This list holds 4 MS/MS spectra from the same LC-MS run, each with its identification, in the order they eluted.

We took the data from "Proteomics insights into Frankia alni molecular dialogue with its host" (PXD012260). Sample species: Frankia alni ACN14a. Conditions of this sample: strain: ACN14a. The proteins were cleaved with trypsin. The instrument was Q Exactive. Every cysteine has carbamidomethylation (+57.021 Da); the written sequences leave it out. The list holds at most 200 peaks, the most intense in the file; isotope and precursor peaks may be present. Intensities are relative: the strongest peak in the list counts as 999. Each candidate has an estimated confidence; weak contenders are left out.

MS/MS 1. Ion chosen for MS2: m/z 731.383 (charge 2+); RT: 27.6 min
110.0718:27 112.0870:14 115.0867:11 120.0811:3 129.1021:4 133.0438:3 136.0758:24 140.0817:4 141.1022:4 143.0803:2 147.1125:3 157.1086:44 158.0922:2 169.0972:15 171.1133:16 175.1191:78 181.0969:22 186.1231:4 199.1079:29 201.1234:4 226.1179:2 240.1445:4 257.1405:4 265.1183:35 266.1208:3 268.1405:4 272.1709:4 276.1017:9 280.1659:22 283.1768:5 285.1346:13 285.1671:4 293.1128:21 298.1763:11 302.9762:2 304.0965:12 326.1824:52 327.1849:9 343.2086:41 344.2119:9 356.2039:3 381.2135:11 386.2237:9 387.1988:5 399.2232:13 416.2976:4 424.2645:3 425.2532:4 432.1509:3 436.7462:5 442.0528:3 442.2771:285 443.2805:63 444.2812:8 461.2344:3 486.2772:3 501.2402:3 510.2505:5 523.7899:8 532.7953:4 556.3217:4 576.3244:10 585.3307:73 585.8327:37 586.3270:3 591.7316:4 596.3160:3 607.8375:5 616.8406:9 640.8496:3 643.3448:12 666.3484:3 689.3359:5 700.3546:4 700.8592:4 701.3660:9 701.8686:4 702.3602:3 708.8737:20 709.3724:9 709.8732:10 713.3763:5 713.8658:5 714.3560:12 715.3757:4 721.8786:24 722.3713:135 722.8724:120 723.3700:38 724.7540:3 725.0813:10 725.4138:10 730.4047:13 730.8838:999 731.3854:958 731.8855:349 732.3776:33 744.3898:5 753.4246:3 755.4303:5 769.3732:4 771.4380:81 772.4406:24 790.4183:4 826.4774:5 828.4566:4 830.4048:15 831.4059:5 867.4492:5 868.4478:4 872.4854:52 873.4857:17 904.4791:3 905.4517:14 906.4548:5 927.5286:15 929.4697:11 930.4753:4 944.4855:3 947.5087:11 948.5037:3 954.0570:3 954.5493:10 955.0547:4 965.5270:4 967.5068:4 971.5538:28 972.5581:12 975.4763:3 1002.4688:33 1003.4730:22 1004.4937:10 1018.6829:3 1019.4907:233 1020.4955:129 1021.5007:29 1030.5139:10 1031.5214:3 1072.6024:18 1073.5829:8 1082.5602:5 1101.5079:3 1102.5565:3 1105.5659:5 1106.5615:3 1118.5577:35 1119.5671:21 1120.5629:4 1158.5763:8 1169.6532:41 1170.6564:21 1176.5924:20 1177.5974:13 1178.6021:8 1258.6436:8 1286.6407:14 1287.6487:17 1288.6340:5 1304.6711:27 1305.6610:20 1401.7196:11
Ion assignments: 731.3854 [precursor++] | 731.8855 [precursor++ 13C] | 771.4380 [y6+] | 585.3307 [y10++] | 872.4854 [y7+] | 1169.6532 [y10+] | 585.8327 [y10++ 13C] | 265.1183 [a2+] | 971.5538 [y8+] | 772.4406 [y6+ 13C] | 136.0758 [Imm-Y] | 280.1659 [internal-PTV-H2O] | 293.1128 [b2+] | 1170.6564 [y10+ 13C] | 1072.6024 [y9+] | 873.4857 [y7+ 13C] | 112.0870 [Imm-R-NH3] | 399.2232 [internal-PTVT] | 972.5581 [y8+ 13C] | 298.1763 [internal-PTV] | 576.3244 [y10-H2O++] | 386.2237 [y6++] | 436.7462 [y7++] | 416.2976 [y3+] | 129.1021 [y1-H2O+] | 640.8496 [y11-H2O++] | 753.4246 [y6-H2O+] | 147.1125 [y1+] | 486.2772 [y8++] | 266.1208 [a2+ 13C]
Peptide call: YEPTVTPEEIRK, very likely, 90%
Share of listed intensity explained: 37%
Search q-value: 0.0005
Neutral mass: 1460.751 Da
Probable co-eluting peptide: RQATVSFNDVPAR [z=2] - 175.1191 [y1+] | 285.1671 [b2+] | 343.2086 [y3+] | 356.2039 [b3+] | 442.2771 [y4+] | 556.3217 [b5+] | 790.4183 [b7+] | 905.4517 [y8+] | 1019.4907 [b9+] | 1105.5659 [y10+] | 1118.5577 [b10+]

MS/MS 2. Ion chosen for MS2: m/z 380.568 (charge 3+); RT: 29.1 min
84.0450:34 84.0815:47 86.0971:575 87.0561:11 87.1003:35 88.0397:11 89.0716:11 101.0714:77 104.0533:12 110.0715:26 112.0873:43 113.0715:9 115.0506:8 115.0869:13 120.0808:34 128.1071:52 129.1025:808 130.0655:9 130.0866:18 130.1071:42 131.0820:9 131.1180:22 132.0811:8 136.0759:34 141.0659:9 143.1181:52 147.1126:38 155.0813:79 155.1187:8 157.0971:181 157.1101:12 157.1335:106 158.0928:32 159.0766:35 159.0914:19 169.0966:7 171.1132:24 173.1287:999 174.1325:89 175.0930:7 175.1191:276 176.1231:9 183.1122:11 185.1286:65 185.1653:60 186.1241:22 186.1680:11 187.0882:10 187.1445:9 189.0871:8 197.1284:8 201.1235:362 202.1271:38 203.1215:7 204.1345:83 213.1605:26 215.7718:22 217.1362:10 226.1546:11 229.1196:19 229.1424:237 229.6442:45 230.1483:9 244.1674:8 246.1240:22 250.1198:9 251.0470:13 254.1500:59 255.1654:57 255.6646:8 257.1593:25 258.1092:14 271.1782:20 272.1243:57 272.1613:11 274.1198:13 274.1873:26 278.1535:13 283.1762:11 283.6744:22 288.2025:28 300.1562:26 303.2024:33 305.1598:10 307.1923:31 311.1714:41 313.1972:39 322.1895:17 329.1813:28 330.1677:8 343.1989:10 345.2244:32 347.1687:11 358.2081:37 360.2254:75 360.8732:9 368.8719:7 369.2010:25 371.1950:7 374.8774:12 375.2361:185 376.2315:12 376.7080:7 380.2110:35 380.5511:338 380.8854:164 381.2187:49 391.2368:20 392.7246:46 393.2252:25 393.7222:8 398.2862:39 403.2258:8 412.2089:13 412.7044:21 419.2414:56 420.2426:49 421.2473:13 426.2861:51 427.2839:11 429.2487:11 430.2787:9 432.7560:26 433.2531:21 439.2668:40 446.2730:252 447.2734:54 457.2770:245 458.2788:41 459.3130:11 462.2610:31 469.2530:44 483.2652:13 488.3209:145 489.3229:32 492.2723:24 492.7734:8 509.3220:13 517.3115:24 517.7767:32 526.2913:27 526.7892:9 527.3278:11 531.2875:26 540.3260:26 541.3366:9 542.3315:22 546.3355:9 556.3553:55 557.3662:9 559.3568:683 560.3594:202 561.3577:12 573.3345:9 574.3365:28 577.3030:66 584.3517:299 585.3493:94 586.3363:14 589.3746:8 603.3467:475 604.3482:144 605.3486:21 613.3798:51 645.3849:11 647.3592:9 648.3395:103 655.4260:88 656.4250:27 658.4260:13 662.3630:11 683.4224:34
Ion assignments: 129.1025 [y1-H2O+] | 86.0971 [Imm-L/I] | 584.3517 [b6+] | 457.2770 [y5+] | 229.1424 [y5++] | 655.4260 [a7+] | 204.1345 [y2+] | 360.2254 [y4+] | 254.1500 [internal-GVP] | 255.1654 [b5-H2O++] | 556.3553 [a6+] | 426.2861 [b4+] | 84.0815 [Imm-K-NH3] | 229.6442 [y5++ 13C] | 112.0873 [Imm-R-NH3] | 130.1071 [y1-H2O+ 13C] | 458.2788 [y5+ 13C] | 311.1714 [internal-GVPG] | 398.2862 [a4+] | 313.1972 [b3+] | 147.1126 [y1+] | 87.1003 [Imm-L/I 13C] | 683.4224 [b7+] | 120.0808 [b2-NH3++] | 303.2024 [y3+] | 307.1923 [y7++] | 329.1813 [internal-GITG] | 656.4250 [a7+ 13C] | 283.6744 [b6-H2O++] | 186.1241 [y2-H2O+] | 130.0866 [y1-NH3+] | 509.3220 [b5-H2O+] | 527.3278 [b5+] | 272.1613 [internal-GIT] | 343.1989 [y4-NH3+] | 230.1483 [y5++ 13C2] | 255.6646 [b5-H2O++ 13C]
Peptide call: RVGITGVPGVGK, near certain, 99%
Share of listed intensity explained: 31%
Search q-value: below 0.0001
Neutral mass: 1138.682 Da
Probable co-eluting peptide: GVDLTVR [z=2] - 157.0971 [b2+] | 175.1191 [y1+] | 272.1243 [b3+] | 274.1873 [y2+] | 375.2361 [y3+] | 488.3209 [y4+] | 603.3467 [y5+]

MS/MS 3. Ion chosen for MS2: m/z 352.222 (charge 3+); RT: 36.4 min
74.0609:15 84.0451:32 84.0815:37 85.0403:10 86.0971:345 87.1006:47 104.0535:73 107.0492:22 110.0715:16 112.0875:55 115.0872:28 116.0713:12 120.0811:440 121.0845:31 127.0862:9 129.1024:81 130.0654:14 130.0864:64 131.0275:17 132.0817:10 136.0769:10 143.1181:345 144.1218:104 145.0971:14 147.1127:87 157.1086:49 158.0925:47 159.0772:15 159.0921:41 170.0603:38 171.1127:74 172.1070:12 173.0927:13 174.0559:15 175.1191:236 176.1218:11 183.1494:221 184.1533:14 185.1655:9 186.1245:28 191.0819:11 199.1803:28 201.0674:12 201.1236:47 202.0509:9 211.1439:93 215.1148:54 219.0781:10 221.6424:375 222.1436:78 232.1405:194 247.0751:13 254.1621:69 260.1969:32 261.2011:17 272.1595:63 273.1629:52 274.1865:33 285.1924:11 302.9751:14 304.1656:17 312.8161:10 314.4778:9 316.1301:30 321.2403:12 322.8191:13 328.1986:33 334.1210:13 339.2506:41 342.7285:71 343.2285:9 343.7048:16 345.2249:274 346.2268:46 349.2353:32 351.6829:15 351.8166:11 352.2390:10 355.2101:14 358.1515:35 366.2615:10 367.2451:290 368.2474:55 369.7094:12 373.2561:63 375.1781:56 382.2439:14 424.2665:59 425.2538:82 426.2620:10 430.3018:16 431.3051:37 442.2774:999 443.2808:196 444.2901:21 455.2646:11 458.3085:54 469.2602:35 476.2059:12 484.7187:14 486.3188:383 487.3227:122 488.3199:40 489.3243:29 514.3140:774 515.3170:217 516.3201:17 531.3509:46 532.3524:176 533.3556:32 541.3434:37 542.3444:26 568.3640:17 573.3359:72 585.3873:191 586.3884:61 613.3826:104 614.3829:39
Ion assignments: 442.2774 [y4+] | 514.3140 [b4+] | 120.0811 [Imm-F] | 486.3188 [a4+] | 221.6424 [y4++] | 86.0971 [Imm-L/I] | 143.1181 [internal-IG-CO] | 367.2451 [b3+] | 345.2249 [y3+] | 175.1191 [y1+] | 183.1494 [internal-PI-CO] | 515.3170 [b4+ 13C] | 443.2808 [y4+ 13C] | 232.1405 [y2+] | 585.3873 [a5+] | 487.3227 [a4+ 13C] | 613.3826 [b5+] | 144.1218 [internal-IG-CO 13C] | 211.1439 [internal-PI] | 425.2538 [y4-NH3+] | 222.1436 [y4++ 13C] | 171.1127 [internal-IG] | 254.1621 [b2+] | 586.3884 [a5+ 13C] | 424.2665 [y4-H2O+] | 368.2474 [b3+ 13C] | 112.0875 [Imm-R-NH3] | 215.1148 [y2-NH3+] | 157.1086 [y1-H2O+] | 158.0925 [y1-NH3+] | 87.1006 [Imm-L/I 13C] | 346.2268 [y3+ 13C] | 339.2506 [a3+] | 614.3829 [b5+ 13C] | 541.3434 [y5+] | 328.1986 [y3-NH3+] | 349.2353 [b3-H2O+] | 121.0845 [Imm-F 13C] | 542.3444 [y5+ 13C] | 516.3201 [b4+ 13C2] | 184.1533 [internal-PI-CO 13C] | 176.1218 [y1+ 13C]
Peptide call: RPIFVPIGR, near certain, 99%
Share of listed intensity explained: 77%
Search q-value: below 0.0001
Neutral mass: 1053.644 Da

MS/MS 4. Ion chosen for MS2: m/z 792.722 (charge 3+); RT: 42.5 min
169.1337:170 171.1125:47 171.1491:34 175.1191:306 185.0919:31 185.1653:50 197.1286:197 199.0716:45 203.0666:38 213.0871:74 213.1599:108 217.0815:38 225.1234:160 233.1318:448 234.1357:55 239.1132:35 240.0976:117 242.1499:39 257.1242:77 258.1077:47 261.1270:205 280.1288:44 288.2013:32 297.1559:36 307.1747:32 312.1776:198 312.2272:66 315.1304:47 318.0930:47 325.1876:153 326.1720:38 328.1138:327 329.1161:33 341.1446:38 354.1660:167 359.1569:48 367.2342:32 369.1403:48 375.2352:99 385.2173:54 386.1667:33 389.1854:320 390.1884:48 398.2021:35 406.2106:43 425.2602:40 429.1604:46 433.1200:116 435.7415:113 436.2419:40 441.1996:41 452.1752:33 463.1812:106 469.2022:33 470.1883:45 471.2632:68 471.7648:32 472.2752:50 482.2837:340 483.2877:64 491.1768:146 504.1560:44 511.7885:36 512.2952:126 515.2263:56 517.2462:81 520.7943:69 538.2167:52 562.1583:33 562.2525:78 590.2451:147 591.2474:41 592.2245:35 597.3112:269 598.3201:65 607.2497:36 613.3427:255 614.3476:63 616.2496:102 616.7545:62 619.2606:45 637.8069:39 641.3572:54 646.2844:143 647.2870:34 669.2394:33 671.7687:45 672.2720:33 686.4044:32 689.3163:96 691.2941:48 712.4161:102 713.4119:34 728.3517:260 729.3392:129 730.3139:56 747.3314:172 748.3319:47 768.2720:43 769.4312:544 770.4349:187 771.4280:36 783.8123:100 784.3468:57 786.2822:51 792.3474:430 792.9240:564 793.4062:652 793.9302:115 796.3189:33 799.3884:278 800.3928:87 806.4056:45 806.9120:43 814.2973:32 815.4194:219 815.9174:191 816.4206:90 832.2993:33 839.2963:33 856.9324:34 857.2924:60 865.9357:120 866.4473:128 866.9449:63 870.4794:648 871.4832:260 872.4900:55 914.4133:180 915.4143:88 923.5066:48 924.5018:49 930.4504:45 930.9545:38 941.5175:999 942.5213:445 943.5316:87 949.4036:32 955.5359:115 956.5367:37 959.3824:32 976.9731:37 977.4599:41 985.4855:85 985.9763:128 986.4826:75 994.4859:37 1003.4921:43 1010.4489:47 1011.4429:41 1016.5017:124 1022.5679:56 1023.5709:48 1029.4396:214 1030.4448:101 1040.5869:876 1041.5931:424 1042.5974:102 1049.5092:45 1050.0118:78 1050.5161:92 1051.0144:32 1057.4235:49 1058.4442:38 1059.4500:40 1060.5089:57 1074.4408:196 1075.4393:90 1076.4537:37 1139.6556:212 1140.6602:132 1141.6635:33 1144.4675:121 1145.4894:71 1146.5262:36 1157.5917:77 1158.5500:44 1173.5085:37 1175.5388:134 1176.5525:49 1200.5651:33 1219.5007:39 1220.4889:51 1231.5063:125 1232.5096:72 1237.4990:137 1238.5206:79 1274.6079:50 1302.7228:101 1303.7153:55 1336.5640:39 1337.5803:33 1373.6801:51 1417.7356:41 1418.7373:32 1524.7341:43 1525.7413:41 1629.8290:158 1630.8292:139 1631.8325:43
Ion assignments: 941.5175 [y9+] | 1040.5869 [y10+] | 870.4794 [y8+] | 769.4312 [y7+] | 233.1318 [a2+] | 942.5213 [y9+ 13C] | 1041.5931 [y10+ 13C] | 328.1138 [internal-PDD] | 389.1854 [b3+] | 175.1191 [y1+] | 871.4832 [y8+ 13C] | 613.3427 [y5+] | 815.4194 [y15++] | 1139.6556 [y11+] | 261.1270 [b2+] | 197.1286 [b2-CH4SO+] | 1074.4408 [b9+] | 815.9174 [y15++ 13C] | 770.4349 [y7+ 13C] | 747.3314 [b6+] | 1629.8290 [y15+] | 325.1876 [b3-CH4SO+] | 590.2451 [internal-PDDYV] | 491.1768 [internal-PDDY] | 646.2844 [b5+] | 1630.8292 [y15+ 13C] | 1237.4990 [b10+] | 1140.6602 [y11+ 13C] | 985.9763 [y18-NH3++] | 512.2952 [y4+] | 865.9357 [y16++] | 240.0976 [internal-QE-H2O] | 435.7415 [y8++] | 712.4161 [y6+] | 1042.5974 [y10+ 13C2] | 1302.7228 [y12+] | 375.2352 [y3+] | 689.3163 [internal-PDDYVV] | 1050.5161 [y19-NH3++ 13C] | 816.4206 [y15++ 13C2] | 1075.4393 [b9+ 13C] | 943.5316 [y9+ 13C2] | 985.4855 [y18-H2O++] | 517.2462 [b4+] | 1050.0118 [y19-NH3++] | 257.1242 [internal-QQ] | 986.4826 [y18-NH3++ 13C] | 213.0871 [internal-PD] | 520.7943 [y10++] | 471.2632 [y9++] | 614.3476 [y5+ 13C] | 1022.5679 [y10-H2O+] | 730.3139 [b6-NH3+] | 1303.7153 [y12+ 13C] | 234.1357 [a2+ 13C] | 872.4900 [y8+ 13C2] | 385.2173 [y7++] | 1220.4889 [b10-NH3+] | 1057.4235 [b9-NH3+] | 924.5018 [y9-NH3+] | 923.5066 [y9-H2O+] | 390.1884 [b3+ 13C] | 1023.5709 [y10-H2O+ 13C] | 359.1569 [internal-QET] | 171.1125 [internal-VA] | 748.3319 [b6+ 13C] | 258.1077 [internal-QE] | 1010.4489 [b9-CH4SO+] | 429.1604 [internal-TPDD] | 1049.5092 [y19-H2O++] | 806.4056 [y15-H2O++] | 930.4504 [y17++] | 1631.8325 [y15+ 13C2] | 806.9120 [y15-H2O++ 13C] | 1417.7356 [y13+] | 591.2474 [internal-PDDYV 13C] | 436.2419 [y8++ 13C] | 1219.5007 [b10-H2O+] | 1336.5640 [b11+] | 242.1499 [internal-LQ] | 930.9545 [y17++ 13C] | 341.1446 [internal-QET-H2O] | 994.4859 [y18++] | 1173.5085 [b10-CH4SO+] | 511.7885 [y10-H2O++] | 239.1132 [internal-TH] | 856.9324 [y16-H2O++] | 647.2870 [b5+ 13C] | 1141.6635 [y11+ 13C2] | 329.1161 [internal-PDD 13C] | 386.1667 [internal-QQE] | 307.1747 [y5++] | 288.2013 [y2+] | 1051.0144 [y19-NH3++ 13C2] | 1418.7373 [y13+ 13C] | 471.7648 [y9++ 13C] | 185.0919 [internal-PD-CO]
Peptide call: M[+15.9949]LQQETPDDYVVATGVTHSIR, near certain, 99%
Share of listed intensity explained: 58%
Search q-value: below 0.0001
Neutral mass: 2375.144 Da